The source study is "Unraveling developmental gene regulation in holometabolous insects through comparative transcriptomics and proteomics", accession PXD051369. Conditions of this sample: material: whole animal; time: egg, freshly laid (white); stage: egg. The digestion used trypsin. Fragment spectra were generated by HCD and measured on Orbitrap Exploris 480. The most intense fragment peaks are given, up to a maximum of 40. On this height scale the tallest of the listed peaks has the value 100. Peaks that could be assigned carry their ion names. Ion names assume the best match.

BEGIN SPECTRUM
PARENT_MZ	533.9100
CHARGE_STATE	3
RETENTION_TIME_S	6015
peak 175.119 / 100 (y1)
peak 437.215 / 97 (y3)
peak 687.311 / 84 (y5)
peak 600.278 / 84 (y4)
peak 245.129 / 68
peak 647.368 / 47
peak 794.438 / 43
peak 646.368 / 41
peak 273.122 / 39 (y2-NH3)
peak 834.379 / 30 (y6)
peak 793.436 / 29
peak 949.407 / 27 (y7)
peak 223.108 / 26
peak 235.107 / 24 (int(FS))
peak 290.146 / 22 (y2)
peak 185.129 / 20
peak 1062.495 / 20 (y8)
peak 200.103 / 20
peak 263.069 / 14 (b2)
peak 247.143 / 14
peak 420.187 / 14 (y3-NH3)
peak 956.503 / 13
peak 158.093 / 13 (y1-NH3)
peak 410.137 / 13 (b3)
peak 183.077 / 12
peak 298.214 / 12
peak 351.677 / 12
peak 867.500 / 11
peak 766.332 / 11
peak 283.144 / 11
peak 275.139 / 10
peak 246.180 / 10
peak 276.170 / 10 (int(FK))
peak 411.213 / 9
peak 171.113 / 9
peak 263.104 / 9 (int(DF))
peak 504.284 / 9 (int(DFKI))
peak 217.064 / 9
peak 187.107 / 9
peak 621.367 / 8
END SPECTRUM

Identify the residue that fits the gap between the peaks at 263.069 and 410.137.
With a residue mass of 147.068, phenylalanine (F) matches the gap of 147.068.

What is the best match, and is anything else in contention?
M[Oxidation]DFKIDFSYFDR
Confidence: 0.99
Also possible: none

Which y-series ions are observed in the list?
y1, y2, y3, y4, y5, y6, y7 and y8.

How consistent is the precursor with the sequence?
The calculated m/z equals 533.9098; accordingly, the error equals +0.4 ppm.

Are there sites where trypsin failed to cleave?
No cut occurred after K4, so the count is 1.